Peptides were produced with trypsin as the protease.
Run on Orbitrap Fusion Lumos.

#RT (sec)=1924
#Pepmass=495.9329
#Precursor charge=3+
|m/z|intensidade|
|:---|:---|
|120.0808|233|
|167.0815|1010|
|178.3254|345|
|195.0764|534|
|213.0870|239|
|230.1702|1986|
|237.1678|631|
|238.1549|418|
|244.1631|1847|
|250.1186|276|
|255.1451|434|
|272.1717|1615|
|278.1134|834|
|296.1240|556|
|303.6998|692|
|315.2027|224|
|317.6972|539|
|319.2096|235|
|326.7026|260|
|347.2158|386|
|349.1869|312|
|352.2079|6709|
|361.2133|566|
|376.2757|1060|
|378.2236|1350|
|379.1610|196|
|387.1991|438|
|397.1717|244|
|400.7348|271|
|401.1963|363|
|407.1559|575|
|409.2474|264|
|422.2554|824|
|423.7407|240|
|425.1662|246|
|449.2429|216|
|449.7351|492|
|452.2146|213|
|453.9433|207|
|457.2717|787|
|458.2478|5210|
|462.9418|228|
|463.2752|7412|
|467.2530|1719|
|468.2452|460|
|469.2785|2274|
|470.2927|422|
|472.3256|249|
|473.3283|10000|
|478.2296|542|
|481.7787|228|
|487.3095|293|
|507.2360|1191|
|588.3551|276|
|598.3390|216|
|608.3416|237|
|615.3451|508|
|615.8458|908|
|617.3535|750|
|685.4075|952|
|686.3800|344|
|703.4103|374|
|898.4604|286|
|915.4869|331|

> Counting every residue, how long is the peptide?
It has 8 residues.

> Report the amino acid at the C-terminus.
Lysine [K].

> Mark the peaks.
473.3283 (y2), 463.2752 (precursor-H3PO4^3), 352.2079 (b4-H3PO4^2), 458.2478 (b6-H3PO4^2), 230.1702 (intact tag), 244.1631 (b2^2), 507.2360 (b6^2), 376.2757 (y1), 685.4075 (y4), 237.1678 (y2^2), 317.6972 (b3^2), 470.2927 (b2-NH3), 703.4103 (b4-H3PO4), 401.1963 (b4^2), 915.4869 (b6-H3PO4), 588.3551 (y3), 400.7348 (b5-H3PO4^2), 213.0870 (internal PD), 120.0808 (F immonium)

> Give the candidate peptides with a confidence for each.
1. [TMT6plex]-TRFS[Phospho]PDPK[TMT6plex]	0.99

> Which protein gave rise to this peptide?
Tetratricopeptide repeat protein 28 (Ttc28, Q80XJ3), residues 2070 to 2077.